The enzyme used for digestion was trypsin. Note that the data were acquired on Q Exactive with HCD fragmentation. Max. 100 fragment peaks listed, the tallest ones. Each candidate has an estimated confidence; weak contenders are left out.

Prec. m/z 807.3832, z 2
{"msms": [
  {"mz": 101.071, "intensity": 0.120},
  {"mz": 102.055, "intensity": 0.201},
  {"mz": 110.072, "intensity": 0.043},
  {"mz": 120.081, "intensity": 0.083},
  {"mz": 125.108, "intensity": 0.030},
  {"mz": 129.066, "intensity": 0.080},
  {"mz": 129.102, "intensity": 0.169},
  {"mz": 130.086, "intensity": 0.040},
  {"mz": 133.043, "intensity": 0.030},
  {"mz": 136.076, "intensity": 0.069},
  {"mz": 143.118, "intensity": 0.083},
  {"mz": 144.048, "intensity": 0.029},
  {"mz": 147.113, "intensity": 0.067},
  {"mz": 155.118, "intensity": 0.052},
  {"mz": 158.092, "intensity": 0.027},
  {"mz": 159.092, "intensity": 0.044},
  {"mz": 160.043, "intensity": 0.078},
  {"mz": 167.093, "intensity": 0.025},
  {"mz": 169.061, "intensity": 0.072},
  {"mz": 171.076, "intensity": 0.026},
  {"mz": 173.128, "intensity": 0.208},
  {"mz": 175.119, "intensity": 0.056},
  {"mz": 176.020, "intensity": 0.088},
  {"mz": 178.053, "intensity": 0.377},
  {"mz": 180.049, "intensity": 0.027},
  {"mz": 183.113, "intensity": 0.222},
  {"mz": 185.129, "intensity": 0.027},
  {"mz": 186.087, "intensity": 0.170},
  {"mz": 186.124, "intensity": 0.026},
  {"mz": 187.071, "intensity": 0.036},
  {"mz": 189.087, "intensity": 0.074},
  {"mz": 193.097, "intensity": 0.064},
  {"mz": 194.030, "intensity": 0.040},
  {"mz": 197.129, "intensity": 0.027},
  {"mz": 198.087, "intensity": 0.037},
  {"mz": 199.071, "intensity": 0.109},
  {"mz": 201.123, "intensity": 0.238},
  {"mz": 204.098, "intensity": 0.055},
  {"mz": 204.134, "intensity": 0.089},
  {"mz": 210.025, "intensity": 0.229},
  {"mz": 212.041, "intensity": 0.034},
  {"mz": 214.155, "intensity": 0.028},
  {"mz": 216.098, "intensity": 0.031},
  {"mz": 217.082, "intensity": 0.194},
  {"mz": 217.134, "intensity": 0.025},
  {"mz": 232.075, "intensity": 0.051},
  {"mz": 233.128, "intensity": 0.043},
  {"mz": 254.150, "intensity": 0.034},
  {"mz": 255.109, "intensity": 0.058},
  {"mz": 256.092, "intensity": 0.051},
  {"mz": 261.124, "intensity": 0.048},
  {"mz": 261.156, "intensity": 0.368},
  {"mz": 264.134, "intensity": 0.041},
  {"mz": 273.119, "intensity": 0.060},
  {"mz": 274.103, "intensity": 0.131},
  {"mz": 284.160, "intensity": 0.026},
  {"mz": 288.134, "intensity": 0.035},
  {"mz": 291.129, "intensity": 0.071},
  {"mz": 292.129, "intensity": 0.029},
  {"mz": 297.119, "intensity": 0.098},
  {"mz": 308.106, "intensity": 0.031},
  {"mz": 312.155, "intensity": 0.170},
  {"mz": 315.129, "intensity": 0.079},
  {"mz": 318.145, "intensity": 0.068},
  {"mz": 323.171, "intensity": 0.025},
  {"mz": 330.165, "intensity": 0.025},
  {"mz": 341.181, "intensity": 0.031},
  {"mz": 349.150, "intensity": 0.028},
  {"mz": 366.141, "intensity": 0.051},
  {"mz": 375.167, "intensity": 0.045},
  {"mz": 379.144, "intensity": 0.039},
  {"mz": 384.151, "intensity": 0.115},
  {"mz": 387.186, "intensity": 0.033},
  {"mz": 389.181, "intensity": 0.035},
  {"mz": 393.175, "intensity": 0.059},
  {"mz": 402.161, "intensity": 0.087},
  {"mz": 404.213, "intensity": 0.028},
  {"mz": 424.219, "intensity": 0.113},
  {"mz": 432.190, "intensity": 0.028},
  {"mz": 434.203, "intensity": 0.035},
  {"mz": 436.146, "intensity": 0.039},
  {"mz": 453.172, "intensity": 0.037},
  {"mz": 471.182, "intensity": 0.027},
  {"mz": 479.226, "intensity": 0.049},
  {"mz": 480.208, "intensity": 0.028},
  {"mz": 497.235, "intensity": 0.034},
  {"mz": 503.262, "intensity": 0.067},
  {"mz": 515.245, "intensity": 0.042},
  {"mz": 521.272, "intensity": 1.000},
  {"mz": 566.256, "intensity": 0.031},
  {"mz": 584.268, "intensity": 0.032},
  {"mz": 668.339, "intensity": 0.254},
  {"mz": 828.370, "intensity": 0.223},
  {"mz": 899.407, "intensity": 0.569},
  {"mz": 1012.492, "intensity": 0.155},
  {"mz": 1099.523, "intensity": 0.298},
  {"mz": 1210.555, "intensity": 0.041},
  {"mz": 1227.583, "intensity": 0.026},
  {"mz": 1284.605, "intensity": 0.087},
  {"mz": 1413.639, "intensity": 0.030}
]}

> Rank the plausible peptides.
LSEGQSIAC[+57.0215]FPYGGK [99%]

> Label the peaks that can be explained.
immonium Q at 101.071 | immonium E at 102.055 | immonium F at 120.081 | y1-H2O at 129.102 | y1-NH3 at 130.086 | immonium C(cam) at 133.043 | immonium Y at 136.076 | y1 at 147.113 | internal GQ-CO at 158.092 | internal EG-H2O at 169.061 | a2 at 173.128 | b2-H2O at 183.113 | internal IA at 185.129 | internal GQ at 186.087 | y2-H2O at 186.124 | internal EG at 187.071 | internal SE-CO at 189.087 | internal QS-H2O at 198.087 | internal SE-H2O at 199.071 | b2 at 201.123 | y2 at 204.134 | internal QS at 216.098 | internal SE at 217.082 | internal AC[+57.0215] at 232.075 | internal PY-CO at 233.128 | internal GQS-H2O at 255.109 | internal SEG-H2O at 256.092 | internal PY at 261.124 | y3 at 261.156 | internal GQS at 273.119 | internal SEG at 274.103 | internal EGQ-H2O at 297.119 | internal C[+57.0215]F at 308.106 | b3-H2O at 312.155 | internal EGQ at 315.129 | internal PYG at 318.145 | b3 at 330.165 | internal PYGG at 375.167 | internal AC[+57.0215]F at 379.144 | b4 at 387.186 | internal SEGQ at 402.161 | y4 at 424.219 | internal SIAC[+57.0215] at 432.190 | b5-H2O at 497.235 | b5 at 515.245 | y5 at 521.272 | b6-H2O at 584.268 | y6 at 668.339 | y7 at 828.370 | y8 at 899.407 | y9 at 1012.492 | y10 at 1099.523 | y11-NH3 at 1210.555 | y11 at 1227.583 | y12 at 1284.605 | y13 at 1413.639

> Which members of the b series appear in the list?
b2, b3, b4 and b5.